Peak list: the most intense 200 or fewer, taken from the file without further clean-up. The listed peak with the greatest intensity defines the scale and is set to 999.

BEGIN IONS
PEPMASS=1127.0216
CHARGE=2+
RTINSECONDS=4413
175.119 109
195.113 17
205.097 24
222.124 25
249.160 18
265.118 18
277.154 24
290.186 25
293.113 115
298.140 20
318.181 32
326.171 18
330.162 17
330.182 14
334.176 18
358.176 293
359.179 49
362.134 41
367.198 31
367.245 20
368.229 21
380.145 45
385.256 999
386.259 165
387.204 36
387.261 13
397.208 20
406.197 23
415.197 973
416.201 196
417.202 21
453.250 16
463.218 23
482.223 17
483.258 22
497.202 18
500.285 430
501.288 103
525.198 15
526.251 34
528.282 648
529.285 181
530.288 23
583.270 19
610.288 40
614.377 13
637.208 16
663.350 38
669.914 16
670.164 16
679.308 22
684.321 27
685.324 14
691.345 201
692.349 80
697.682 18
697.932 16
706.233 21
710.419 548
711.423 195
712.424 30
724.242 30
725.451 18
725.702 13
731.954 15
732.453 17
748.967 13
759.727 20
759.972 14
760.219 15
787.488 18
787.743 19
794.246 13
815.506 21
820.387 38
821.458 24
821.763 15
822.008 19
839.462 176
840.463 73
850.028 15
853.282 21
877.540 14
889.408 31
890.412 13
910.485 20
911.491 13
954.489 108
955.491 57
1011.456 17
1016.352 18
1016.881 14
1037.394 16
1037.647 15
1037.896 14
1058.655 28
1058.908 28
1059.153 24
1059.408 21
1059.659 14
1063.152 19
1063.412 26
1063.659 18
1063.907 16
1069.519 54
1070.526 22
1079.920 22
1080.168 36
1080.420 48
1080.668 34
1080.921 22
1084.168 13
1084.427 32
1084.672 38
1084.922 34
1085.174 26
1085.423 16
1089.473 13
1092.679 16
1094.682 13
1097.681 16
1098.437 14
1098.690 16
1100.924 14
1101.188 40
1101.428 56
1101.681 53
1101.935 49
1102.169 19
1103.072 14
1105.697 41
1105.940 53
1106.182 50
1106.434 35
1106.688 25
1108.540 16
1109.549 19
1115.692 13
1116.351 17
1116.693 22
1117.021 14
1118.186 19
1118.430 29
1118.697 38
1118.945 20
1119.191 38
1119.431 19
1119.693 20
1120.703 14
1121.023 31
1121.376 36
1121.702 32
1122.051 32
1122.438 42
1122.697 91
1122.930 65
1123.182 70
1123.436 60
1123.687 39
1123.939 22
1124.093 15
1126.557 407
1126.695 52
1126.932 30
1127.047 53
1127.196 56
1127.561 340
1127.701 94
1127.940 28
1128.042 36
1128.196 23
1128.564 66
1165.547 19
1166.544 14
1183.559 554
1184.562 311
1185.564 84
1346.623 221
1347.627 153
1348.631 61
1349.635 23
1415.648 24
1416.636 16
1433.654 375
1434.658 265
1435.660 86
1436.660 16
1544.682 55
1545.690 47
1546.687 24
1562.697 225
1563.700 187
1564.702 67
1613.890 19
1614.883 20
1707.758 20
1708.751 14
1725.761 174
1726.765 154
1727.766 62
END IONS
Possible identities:
1. [-17.0265]-QVFGLYESYGGDDEPIDPLR (high, 99%)
Formula: C102H145N23O35
Theoretical neutral mass: 2252.0273 Da
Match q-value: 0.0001
Protein's organism: Synechocystis sp.
Measured neutral mass: 2252.029 Da
Stretches of unproven order: Q1-F3, P15-I16, P18-L19
Fragment ions:
| m/z | ion |
|---|---|
| 385.256 | y3 |
| 415.197 | b4 |
| 528.282 | b5 |
| 1183.559 | y11 |
| 710.419 | y6 |
| 500.285 | y4 |
| 1433.654 | y13 |
| 1184.562 | y11 13C |
| 358.176 | b3 |
| 1434.658 | y13 13C |
| 1562.697 | y14 |
| 1346.623 | y12 |
| 691.345 | b6 |
| 416.201 | b4 13C |
| 711.423 | y6 13C |
| 1563.700 | y14 13C |
| 529.285 | b5 13C |
| 839.462 | y7 |
| 1725.761 | y15 |
| 386.259 | y3 13C |
| 1726.765 | y15 13C |
| 1347.627 | y12 13C |
| 293.113 | YE internal |
| 175.119 | y1 |
| 954.489 | y8 |
| 501.288 | y4 13C |
| 1435.660 | y13 13C2 |
| 1185.564 | y11 13C2 |
| 692.349 | b6 13C |
| 840.463 | y7 13C |
| 1564.702 | y14 13C2 |
| 1727.766 | y15 13C2 |
| 1348.631 | y12 13C2 |
| 955.491 | y8 13C |
| 1544.682 | y14-H2O |
| 1069.519 | y9 |
| 359.179 | b3 13C |
| 1545.690 | y14-H2O 13C |
| 380.145 | YES internal |
| 362.134 | YES-H2O internal |
| 820.387 | b7 |
| 663.350 | a6 |
| 387.204 | a4 |
| 318.181 | FGL internal |
| 889.408 | b8-H2O |
| 712.424 | y6 13C2 |
| 1415.648 | y13-H2O |
| 205.097 | FG internal |
| 821.458 | y7-H2O |
| 277.154 | LY internal |
| 1546.687 | y14-H2O 13C2 |
| 406.197 | LYE internal |
| 530.288 | b5 13C2 |
| 463.218 | GLYE internal |
| 1349.635 | y12 13C3 |
| 1070.526 | y9 13C |
| 483.258 | y4-NH3 |
| 417.202 | b4 13C2 |
| 368.229 | y3-NH3 |
| 1707.758 | y15-H2O |
| 367.245 | y3-H2O |
| 1165.547 | y11-H2O |
| 265.118 | YE-CO internal |
| 249.160 | LY-CO internal |
| 334.176 | GLY internal |
| 326.171 | PID internal |
| 1436.660 | y13 13C3 |
| 1166.544 | y11-H2O 13C |
| 330.182 | a3 |
| 1708.751 | y15-H2O 13C |
| 387.261 | y3 13C2 |
| 890.412 | b8-H2O 13C |

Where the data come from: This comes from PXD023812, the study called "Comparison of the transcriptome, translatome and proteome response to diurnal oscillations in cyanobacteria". Organism(s): Synechocystis sp. PCC 6803 substr. GT-I. Sample conditions: strain: PCC 6803 substrain GT-I; material: cells; medium: BG-11; setting: turbidostat photobioreactor, artificial day-night light regime, 7% CO2. The peptides come from proteins digested with trypsin. Which instrument and fragmentation? Q Exactive HF and HCD.